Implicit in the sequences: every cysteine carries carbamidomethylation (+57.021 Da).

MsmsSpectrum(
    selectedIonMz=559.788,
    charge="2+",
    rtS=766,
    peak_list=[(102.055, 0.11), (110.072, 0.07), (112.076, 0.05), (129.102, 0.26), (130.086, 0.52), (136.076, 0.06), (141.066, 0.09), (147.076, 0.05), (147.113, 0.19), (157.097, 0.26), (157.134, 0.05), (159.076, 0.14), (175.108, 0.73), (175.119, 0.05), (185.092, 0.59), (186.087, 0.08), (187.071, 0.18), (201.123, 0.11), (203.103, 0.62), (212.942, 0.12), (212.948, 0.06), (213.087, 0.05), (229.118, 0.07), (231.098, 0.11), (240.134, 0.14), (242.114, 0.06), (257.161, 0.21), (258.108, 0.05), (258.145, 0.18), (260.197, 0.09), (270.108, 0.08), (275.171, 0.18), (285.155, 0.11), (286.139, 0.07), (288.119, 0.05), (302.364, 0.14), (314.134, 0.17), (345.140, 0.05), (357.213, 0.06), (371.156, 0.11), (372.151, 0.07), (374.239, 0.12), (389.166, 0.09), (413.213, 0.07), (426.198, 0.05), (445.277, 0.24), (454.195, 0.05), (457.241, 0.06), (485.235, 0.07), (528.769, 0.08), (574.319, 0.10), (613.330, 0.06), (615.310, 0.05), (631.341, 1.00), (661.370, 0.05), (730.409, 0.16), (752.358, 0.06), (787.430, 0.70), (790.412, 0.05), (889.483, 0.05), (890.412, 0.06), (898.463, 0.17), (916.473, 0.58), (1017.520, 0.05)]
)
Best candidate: TTEGVGQ[Deamidated]ANIK - 99%
Modified residues: deamidation on Q7
Formula: C46H79N13O19
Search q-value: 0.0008
Measured neutral mass: 1117.561 Da
Residues whose order the peaks leave open: none
Peak labels:
102.055	immonium E
129.102	y1-H2O
130.086	y1-NH3
147.113	y1
157.097	internal GV
159.076	internal EG-CO
175.108	a2
185.092	b2-H2O
186.087	internal AN
187.071	internal EG
203.103	b2
213.087	internal TE-H2O
231.098	internal TE
258.108	internal GQ[Deamidated]A
260.197	y2
270.108	internal TEG-H2O
286.139	internal EGV
288.119	internal TEG
314.134	b3-H2O
357.213	y3-NH3
371.156	b4-H2O
372.151	internal GQ[Deamidated]AN
374.239	y3
389.166	b4
445.277	y4
574.319	y5
631.341	y6
730.409	y7
787.430	y8
898.463	y9-H2O
916.473	y9
1017.520	y10

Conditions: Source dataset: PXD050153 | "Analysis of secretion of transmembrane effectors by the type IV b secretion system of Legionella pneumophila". Sample organism: Legionella pneumophila. Proteolytic enzyme: trypsin. Acquisition details: instrument Q Exactive, fragmentation HCD.